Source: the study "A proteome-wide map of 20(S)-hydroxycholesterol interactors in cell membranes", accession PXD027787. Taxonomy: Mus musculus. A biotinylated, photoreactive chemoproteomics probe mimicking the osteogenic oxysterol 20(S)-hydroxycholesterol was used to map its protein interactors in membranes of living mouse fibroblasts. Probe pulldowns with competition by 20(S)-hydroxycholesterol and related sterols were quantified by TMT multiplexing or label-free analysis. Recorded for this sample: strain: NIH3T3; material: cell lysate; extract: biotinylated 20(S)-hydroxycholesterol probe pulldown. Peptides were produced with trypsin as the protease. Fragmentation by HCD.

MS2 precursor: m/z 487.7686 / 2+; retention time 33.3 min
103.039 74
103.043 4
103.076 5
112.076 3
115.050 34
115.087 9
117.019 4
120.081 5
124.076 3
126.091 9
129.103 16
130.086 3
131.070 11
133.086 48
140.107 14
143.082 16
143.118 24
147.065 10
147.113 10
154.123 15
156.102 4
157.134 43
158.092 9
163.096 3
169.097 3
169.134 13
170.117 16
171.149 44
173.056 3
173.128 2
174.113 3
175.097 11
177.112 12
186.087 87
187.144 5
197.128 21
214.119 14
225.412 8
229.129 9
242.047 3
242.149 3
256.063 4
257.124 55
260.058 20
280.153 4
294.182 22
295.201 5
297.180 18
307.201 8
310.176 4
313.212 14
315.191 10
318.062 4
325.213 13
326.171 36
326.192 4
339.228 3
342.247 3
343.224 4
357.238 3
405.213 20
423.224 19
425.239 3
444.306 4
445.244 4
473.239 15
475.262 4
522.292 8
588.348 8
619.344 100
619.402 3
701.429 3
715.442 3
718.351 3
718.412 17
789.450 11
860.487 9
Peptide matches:
* [Carbamyl]-AAAVPVEFK | probable
Mods: carbamylation on the N-terminus
Calculated mass: 973.5233 Da
Share of listed intensity explained: 45%
Cleavages seen: 8 of 8
Observed mass: 973.523 Da
Residues whose order the peaks leave open: none
Labelled peaks: b1 = 115.050 | immonium F = 120.081 | y1-H2O = 129.103 | y1-NH3 = 130.086 | y1 = 147.113 | a2 = 158.092 | b2 = 186.087 | a3 = 229.129 | int(AAV) = 242.149 | b3 = 257.124 | y2 = 294.182 | y5 2+ = 310.176 | int(PVE) = 326.171 | y3-H2O = 405.213 | y3 = 423.224 | int(VPVE) = 425.239 | int(PVEF) = 473.239 | y4 = 522.292 | y5 = 619.344 | y6 = 718.412 | y7 = 789.450 | y8 = 860.487